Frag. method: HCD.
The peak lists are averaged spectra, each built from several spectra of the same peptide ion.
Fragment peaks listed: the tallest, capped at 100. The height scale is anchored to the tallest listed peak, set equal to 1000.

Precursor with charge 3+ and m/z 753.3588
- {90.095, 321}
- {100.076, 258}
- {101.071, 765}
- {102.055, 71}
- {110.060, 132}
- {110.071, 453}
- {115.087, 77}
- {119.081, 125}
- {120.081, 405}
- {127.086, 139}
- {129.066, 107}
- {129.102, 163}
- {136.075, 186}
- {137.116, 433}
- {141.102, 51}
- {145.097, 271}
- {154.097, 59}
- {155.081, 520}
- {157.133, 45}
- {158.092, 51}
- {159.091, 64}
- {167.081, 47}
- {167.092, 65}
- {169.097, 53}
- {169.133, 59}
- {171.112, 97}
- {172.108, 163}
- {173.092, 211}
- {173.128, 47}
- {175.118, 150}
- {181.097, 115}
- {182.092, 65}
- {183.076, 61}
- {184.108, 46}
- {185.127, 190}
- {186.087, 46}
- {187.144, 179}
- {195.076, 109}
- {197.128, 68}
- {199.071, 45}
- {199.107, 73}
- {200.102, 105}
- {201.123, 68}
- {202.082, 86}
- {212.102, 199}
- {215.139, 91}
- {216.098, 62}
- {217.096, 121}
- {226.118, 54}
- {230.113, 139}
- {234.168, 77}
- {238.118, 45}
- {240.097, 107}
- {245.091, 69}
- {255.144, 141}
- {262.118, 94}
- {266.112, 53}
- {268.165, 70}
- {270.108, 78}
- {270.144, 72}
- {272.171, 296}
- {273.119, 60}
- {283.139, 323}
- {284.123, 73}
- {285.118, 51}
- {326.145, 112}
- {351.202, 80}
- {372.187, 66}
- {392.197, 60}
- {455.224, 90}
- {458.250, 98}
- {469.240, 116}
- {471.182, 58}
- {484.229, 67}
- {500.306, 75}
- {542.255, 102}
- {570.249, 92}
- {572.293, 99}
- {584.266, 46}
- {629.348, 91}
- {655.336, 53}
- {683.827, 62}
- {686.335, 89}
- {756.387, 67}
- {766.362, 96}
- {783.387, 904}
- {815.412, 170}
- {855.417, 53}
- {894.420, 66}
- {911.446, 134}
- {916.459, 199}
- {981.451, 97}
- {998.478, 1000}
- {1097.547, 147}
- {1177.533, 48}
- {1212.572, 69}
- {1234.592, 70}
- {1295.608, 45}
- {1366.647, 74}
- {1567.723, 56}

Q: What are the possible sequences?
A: ATQATLS(cam)NAMDVSQPNNWPR
Reliability: firm, 99%
Next best: none found

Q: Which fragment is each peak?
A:
m/z 998.48: y8
m/z 783.39: y6
m/z 101.07: imm Q
m/z 155.08: b2-18
m/z 283.14: b3-18
m/z 272.17: y2
m/z 145.10: a2
m/z 173.09: b2
m/z 175.12: y1
m/z 1097.55: y9
m/z 255.14: y2-17
m/z 911.45: y7
m/z 326.15: int PNN
m/z 572.29: y4
m/z 458.25: y3
m/z 981.45: y8-17
m/z 766.36: y6-17
m/z 455.22: b5-18
m/z 686.34: y5
m/z 284.12: b3-17
m/z 1212.57: y10
m/z 894.42: y7-17
m/z 372.19: b4
m/z 159.09: imm W
m/z 392.20: y6(2+)
m/z 158.09: y1-17

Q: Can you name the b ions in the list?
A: b2 and b4.